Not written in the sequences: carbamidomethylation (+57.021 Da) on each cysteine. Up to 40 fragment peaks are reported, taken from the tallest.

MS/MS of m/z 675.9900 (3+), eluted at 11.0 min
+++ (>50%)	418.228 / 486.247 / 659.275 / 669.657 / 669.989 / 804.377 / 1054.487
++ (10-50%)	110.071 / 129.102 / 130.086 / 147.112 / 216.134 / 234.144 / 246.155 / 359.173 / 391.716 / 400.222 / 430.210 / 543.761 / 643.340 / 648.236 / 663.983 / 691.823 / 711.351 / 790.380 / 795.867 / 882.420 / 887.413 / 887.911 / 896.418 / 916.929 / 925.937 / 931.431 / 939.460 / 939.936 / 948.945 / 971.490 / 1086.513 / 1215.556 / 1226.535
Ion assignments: 147.11 [y1]; 234.14 [y2]; 418.23 [y4]; 643.34 [y6]; 400.22 [y7 2+]; 971.49 [y9]; 486.25 [y9 2+]; 1086.51 [y10]; 543.76 [y10 2+]; 1215.56 [y11]; 711.35 [b7]; 939.46 [b9]; 1054.49 [b10]; 1226.54 [b12]; 691.82 [b13 2+]; 804.38 [b15 2+]; 896.42 [b17 2+]; 939.94 [b18 2+]; 129.10 [y1-H2O]; 130.09 [y1-NH3]; 216.13 [y2-H2O]; 795.87 [b15-NH3 2+]; 887.41 [b17-H2O 2+]; 887.91 [b17-NH3 2+]; 669.66 [prec-H2O 3+]; 669.99 [prec-NH3 3+]
ID: QSRGPQGVEDGDRPQPSSK isolated at M+1 90%
PTMs: none
Theoretical neutral mass: 2023.9671 Da
Bonds covered: 9 of 18
From protein: Corrinoid adenosyltransferase MMAB (MMAB, Q96EY8)
Location: 33-51
Taxon: Homo sapiens
Observed mass: 2024.948 Da (M+1 peak)

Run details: The sample was sourced from Homo sapiens. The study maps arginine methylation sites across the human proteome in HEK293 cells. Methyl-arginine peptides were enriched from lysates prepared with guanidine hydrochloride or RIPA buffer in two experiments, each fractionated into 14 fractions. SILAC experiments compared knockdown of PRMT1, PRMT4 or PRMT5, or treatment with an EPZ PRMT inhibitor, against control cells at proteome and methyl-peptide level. Conditions of this sample: strain: HEK293; material: cells; extract: total proteome; method: SILAC labelling; fraction: 07. The peptide ions were fragmented by HCD.